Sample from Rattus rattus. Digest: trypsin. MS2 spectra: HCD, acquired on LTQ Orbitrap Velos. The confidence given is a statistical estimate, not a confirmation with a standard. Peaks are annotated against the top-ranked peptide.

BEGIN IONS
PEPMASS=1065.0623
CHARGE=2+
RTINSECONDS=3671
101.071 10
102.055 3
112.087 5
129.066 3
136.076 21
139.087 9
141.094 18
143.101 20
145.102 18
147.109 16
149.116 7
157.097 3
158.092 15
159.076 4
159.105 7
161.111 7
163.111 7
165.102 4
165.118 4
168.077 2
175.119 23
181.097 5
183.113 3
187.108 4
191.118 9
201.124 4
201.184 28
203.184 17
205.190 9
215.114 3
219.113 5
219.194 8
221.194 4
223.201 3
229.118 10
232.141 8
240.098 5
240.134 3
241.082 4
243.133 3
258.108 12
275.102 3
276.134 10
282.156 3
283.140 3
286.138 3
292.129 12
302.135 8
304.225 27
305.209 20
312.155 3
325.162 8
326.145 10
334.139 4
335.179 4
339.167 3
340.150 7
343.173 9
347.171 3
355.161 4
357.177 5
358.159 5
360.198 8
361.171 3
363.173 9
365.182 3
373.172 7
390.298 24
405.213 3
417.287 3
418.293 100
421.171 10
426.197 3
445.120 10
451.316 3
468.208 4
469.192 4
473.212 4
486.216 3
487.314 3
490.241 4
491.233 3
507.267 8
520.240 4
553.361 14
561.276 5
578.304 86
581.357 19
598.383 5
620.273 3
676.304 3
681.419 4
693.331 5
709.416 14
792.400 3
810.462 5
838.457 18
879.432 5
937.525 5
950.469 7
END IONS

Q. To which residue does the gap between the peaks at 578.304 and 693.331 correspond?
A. The gap equals 115.027 and corresponds to aspartate (D), which has a residue mass of 115.027.

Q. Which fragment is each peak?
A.
y1+ 175.119
y2+ 232.141
y3+ 360.198
y4+ 507.267
y5+ 578.304
y6+ 693.331
y7+ 792.400
y8+ 879.432
y9+ 950.469
b1+ 418.293
b2+ 581.357
b3+ 709.416
b4+ 838.457
b5+ 937.525
y1-NH3+ 158.092
y2-NH3+ 215.114
y3-NH3+ 343.173
y4-NH3+ 490.241
y5-NH3+ 561.276
y6-NH3+ 676.304
a1+ 390.298
a2+ 553.361
a3+ 681.419
a4+ 810.462
int AS 159.076
int SV 187.108
int AF-CO 191.118
int EV-CO 201.124
int AF 219.113
int EV 229.118
int QE-H2O 240.098
int EI 243.133
int QE 258.108
int FQ 276.134
int VDA 286.138
int YQ 292.129
int SVD 302.135
int DAF 334.139
int QEV-H2O 339.167
int EVE-H2O 340.150
int AFQ 347.171
int QEV 357.177
int EVE 358.159
int ASVD 373.172
int YQE 421.171
int QEVE 486.216
int YQEV 520.240
immonium Q 101.071
immonium E 102.055
immonium R-NH3 112.087
immonium Y 136.076
intact tag 305.209

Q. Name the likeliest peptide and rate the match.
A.
1. [iTRAQ8plex]-LYQEVEIASVDAFQGR: almost certain

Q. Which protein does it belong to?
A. Regulator of nonsense transcripts 1 (Upf1, A0A0U1RS25, Rattus norvegicus), residues 823 to 838.

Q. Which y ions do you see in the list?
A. y1, y2, y3, y4, y5, y6, y7, y8 and y9.